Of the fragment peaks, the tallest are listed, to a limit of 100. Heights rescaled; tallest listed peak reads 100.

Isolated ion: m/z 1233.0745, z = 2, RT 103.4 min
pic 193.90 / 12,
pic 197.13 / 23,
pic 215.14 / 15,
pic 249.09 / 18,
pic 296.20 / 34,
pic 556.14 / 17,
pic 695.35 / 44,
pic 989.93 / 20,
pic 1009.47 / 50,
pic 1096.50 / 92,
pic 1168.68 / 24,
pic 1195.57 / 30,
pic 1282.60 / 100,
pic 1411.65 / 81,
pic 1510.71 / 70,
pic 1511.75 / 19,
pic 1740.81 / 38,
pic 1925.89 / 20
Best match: ITVYTM[+15.9949]TEVESVSGQEGNYSVR [probable, 90%]
Precursor error: -3.4 ppm; Intensity explained: 84%; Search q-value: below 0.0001; Protein match: Heterodisulfide reductase, subunit A (hdrA-1, Q8KE26); Location: 72-93; Stretches of unproven order: I1-T2, V3-M6, T7-E8, G14-E16, G17-R22
Fragment annotation:
y6: 695.35
y9: 1009.47
y10: 1096.50
y11: 1195.57
y12: 1282.60
y13: 1411.65
y14: 1510.71
y16: 1740.81
b2: 215.14
b2-H2O: 197.13
b3-H2O: 296.20
TM[+15.9949] internal: 249.09

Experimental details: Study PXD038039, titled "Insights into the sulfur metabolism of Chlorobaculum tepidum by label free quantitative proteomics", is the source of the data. Sample: Chlorobaculum tepidum TLS. Conditions of this sample: material: whole cell lysate; time: 20 hours post incubation. For digestion, trypsin was used. The spectra were recorded with HCD fragmentation.